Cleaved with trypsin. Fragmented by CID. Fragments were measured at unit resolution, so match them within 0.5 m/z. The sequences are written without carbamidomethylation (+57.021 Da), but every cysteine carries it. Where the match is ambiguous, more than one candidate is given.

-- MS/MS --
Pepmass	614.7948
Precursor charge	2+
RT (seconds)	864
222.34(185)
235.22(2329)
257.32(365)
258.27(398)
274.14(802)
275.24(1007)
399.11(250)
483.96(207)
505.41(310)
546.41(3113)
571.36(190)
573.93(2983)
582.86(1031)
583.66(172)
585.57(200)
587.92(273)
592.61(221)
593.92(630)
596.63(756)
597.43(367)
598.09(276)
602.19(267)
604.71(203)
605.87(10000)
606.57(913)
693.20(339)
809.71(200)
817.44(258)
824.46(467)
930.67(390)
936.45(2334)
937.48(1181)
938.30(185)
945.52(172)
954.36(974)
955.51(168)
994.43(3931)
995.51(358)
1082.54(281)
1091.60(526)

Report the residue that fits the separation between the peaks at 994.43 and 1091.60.
Spacing 97.17 -> proline (P), residue mass 97.05.

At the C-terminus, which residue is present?
Lysine, i.e. K.

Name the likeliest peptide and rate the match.
- HPGIMVGM(+15.99)DQK, high
- HPGIM(+15.99)VGMDQK, very low
The doubt is over which residue is modified.

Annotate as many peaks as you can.
p-H2O++ at 605.87; y9 at 994.43; y10++ at 546.41; b9-H2O at 936.45; b2 at 235.22; y2 at 275.24; b9 at 954.36; b3-H2O at 274.14; y10 at 1091.60; y7 at 824.46; y2-NH3 at 258.27; y2-H2O at 257.32; y9 isotope at 995.51; y6 at 693.20; b10 at 1082.54; b9 isotope at 955.51